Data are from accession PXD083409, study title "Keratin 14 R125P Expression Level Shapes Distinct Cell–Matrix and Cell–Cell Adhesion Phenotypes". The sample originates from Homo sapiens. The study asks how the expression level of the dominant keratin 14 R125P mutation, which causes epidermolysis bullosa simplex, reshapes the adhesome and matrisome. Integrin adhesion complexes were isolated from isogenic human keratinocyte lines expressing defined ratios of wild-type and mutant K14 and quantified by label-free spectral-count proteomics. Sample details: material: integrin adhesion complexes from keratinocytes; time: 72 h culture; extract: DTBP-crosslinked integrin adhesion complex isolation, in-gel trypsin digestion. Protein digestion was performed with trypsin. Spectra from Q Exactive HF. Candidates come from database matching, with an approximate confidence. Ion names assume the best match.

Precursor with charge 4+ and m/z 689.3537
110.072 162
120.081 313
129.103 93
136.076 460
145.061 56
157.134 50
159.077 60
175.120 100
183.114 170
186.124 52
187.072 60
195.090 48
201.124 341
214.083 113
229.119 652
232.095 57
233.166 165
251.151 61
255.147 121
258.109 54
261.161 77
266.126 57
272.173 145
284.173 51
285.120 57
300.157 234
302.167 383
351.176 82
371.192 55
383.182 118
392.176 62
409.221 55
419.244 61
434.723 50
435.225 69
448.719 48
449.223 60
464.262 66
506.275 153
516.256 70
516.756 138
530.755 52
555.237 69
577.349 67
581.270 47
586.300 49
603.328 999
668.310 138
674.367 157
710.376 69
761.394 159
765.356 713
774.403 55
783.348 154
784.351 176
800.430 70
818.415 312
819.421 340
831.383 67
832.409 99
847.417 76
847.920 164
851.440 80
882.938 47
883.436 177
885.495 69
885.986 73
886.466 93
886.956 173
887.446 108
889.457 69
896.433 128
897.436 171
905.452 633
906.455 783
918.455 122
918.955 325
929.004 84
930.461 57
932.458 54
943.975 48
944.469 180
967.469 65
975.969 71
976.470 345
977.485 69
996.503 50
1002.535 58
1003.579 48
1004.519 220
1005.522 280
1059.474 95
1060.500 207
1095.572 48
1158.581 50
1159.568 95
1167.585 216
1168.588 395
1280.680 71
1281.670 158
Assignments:
175.120 → y1
409.221 → y3
581.270 → y5
765.356 → y7
383.182 → y7++
351.176 → b3
464.262 → b4
577.349 → b5
186.124 → a2
110.072 → Imm-H
120.081 → Imm-F
Potential peptides: {"NVHILLKQISGTDGEGNNVPSGDFSR": "90%"}
PTMs: none | Molecular formula: C117H188N36O41 | Precursor error: +4.5 ppm | Explained intensity: 12% | Cleavages seen: 7 of 25 | Source protein: Laminin subunit alpha-3 (LAMA3, Q16787) | Neutral mass: 2753.386 Da | Residues whose order the peaks leave open: N1-H3, L6-V19, P20-S21, G22-D23, F24-S25